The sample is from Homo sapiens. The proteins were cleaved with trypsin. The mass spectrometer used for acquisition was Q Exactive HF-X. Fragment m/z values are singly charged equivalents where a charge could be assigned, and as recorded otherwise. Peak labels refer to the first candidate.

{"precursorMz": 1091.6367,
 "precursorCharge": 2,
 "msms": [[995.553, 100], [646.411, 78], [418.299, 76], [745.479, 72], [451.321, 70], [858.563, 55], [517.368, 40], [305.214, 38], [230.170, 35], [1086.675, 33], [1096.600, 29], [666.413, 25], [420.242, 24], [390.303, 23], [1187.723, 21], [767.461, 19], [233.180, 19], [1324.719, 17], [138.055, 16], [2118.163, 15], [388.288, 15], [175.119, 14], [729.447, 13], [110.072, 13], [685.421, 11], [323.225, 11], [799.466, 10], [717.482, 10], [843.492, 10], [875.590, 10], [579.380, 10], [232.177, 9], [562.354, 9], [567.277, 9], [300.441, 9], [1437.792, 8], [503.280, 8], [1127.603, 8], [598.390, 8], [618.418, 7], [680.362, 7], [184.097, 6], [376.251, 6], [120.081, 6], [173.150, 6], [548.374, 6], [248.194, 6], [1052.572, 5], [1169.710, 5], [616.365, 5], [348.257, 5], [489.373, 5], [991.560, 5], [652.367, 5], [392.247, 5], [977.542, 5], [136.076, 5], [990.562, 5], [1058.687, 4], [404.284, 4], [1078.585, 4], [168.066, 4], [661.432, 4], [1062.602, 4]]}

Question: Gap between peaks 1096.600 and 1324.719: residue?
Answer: That is a gap of 228.119, so it matches lysine (K) with succinylation (residue mass 228.111).

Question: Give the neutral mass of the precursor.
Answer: By the relation M = (m/z − 1.00728) × 2, M is 2181.259 Da.

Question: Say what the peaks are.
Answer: 451.321 -> y1 +K[TMTpro] | 579.380 -> y2 +Q | 666.413 -> y3 +S | 767.461 -> y4 +T | 995.553 -> y6 +PM | 1096.600 -> y7 +T | 1324.719 -> y8 +K[Succinyl] | 1437.792 -> y9 +I | 418.299 -> b1 +[TMTpro]-L | 517.368 -> b2 +V | 646.411 -> b3 +E | 745.479 -> b4 +V | 858.563 -> b5 +I | 1086.675 -> b6 +K[Succinyl] | 1187.723 -> b7 +T | 562.354 -> y2-NH3 | 977.542 -> y6-H2O | 1078.585 -> y7-H2O | 1169.710 -> b7-H2O | 390.303 -> a1 | 489.373 -> a2 | 618.418 -> a3 | 717.482 -> a4 | 305.214 -> cleaved tag

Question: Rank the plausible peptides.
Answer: [TMTpro]-LVEVIK[Succinyl]TPMTSQK[TMTpro] - 90%

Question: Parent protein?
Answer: Hydroxyacyl-coenzyme A dehydrogenase, mitochondrial (HADH, Q16836), residues 180 to 192.

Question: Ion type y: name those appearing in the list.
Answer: y1, y2, y3, y4, y6, y7, y8 and y9.